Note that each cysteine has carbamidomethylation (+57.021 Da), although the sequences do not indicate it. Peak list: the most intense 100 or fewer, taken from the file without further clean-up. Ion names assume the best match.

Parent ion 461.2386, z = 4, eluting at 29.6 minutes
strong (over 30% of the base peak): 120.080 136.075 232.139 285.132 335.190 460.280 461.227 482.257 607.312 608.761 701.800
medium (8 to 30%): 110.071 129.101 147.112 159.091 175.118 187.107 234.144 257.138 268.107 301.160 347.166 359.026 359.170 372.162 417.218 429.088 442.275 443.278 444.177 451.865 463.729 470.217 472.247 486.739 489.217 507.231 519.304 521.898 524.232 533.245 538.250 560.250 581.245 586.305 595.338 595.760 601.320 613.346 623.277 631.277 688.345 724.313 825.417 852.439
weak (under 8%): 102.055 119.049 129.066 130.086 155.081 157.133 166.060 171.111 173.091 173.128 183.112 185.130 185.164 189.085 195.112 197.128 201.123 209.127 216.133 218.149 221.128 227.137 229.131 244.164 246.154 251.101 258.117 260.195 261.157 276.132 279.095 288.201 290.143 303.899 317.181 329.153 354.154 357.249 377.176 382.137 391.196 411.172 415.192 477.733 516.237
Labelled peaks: y1 +K = 147.112, y2 +S = 234.144, y3 +T = 335.190, y4 +F = 482.257, y5 +I = 595.338, b2 +FH = 285.132, b3 +S = 372.162, b8++ = 486.739, y1-H2O = 129.101, y1-NH3 = 130.086, y2-H2O = 216.133, y3-H2O = 317.181, b3-H2O = 354.154, b7-H2O = 825.417, b8-H2O++ = 477.733, a2 = 257.138, imm. E = 102.055, imm. H = 110.071, imm. F = 120.080
Possible identities: {"FHSLTKEEFQIFTSK": "almost certain"}
Elemental formula: C86H128N20O25
Matched intensity: 26%
Backbone bonds with an ion: 8 of 14
From protein: Uncharacterized protein (PPAR00522_LOCUS18889, A0A7S0VPD8)
Neutral mass: 1840.925 Da
Order not shown by the fragments: F1-H2, L4-E8, F9-Q10

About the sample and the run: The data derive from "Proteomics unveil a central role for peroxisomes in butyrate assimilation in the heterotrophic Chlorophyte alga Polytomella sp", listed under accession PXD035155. Sample: Polytomella sp. SAG 198.80. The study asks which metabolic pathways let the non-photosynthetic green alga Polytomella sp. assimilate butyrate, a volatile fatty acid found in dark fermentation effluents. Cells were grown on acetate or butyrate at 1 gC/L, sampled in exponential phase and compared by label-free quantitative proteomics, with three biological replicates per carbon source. The sample: strain: SAG 198.80; material: cells; medium: HAP medium with acetate (1 gC/L); time: exponential growth phase. Digestion protease: trypsin. The peptides were measured on Q Exactive HF.